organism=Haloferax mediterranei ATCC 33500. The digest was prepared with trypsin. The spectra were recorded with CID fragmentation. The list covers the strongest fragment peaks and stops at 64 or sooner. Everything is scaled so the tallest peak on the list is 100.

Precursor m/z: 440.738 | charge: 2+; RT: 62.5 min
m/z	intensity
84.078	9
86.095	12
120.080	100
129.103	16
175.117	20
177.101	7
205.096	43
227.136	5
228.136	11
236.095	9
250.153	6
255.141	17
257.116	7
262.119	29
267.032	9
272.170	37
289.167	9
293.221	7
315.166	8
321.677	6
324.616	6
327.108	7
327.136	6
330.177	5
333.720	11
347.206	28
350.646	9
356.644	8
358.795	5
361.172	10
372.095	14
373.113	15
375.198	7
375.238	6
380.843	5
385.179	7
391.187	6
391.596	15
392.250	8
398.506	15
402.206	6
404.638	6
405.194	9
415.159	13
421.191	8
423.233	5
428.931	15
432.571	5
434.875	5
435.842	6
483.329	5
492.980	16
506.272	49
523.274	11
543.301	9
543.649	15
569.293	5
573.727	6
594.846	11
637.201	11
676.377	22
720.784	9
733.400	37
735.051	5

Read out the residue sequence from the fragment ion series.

The precursor is at m/z 440.738, its charge is 2+, and its neutral mass is 879.461 Da.

The y-ion series, read from the C-terminus, with a start of 19.018 (water plus a proton):
y1 175.117: +156.099 = R
y2 272.170: +97.053 = P
y4 506.272: +234.102 = a gap consistent with A + Y, or F + S, or H + P
y6 676.377: +170.105 = a gap consistent with A + V, or G + L/I
y7 733.400: +57.023 = G
Going from the last y ion to the whole peptide (MH+): 147.07 = F

From a start of one proton (1.007), the b ions read from the N-terminal end:
b2 205.096: +204.089 = a gap consistent with F + G
b3 262.119: +57.023 = G
b4 375.198: +113.079 = L/I

Putting the steps together: FGGL{234.102}PR. This is not a full sequence. L = Leu or Ile.

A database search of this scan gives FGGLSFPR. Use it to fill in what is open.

The gap of 234.102 is SF, calculated 234.100.
The whole peptide comes to 879.460 Da, against 879.461 measured.

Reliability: 98%
Peak identities:
m/z 86.095: immonium L/I
m/z 120.080: immonium F
m/z 175.117: y1+
m/z 177.101: a2+
m/z 205.096: b2+
m/z 255.141: y2-NH3+
m/z 262.119: b3+
m/z 272.170: y2+
m/z 315.166: internal-GGLS
m/z 330.177: y6-NH3++
m/z 347.206: a4+
m/z 375.198: b4+
m/z 402.206: y3-NH3+
m/z 506.272: y4+
m/z 676.377: y6+
m/z 733.400: y7+